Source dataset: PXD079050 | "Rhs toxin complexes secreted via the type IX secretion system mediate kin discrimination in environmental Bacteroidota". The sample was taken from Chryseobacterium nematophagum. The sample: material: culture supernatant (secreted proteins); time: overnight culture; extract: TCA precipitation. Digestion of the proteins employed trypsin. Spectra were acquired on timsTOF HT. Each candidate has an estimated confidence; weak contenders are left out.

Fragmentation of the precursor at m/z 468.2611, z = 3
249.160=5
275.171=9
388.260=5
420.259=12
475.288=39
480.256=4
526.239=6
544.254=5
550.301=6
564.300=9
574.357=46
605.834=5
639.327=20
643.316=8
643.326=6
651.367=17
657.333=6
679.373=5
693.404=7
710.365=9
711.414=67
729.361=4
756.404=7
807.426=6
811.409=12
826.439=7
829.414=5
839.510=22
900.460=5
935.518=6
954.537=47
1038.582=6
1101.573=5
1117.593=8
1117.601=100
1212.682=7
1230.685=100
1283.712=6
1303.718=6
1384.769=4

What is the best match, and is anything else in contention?
TALYDKHVSLGAK (99%)

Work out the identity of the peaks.
275.17 (y3) | 388.26 (y4) | 475.29 (y5) | 574.36 (y6) | 711.41 (y7) | 839.51 (y8) | 420.26 (y8^2) | 954.54 (y9) | 1117.60 (y10) | 1230.69 (y11) | 651.37 (y12^2) | 829.41 (b7) | 693.40 (y7-H2O) | 550.30 (y10-H2O^2) | 1212.68 (y11-H2O) | 1283.71 (y12-H2O) | 811.41 (b7-H2O) | 480.26 (internal DKHV) | 544.25 (internal YDKH)

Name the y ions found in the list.
y3, y4, y5, y6, y7, y8, y9, y10, y11 and y12.

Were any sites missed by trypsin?
Missed cleavage count: 1; located after K6.

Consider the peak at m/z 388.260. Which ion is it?
The peak at m/z 388.260 belongs to y4, i.e. the last 4 residues (LGAK), charge 1+.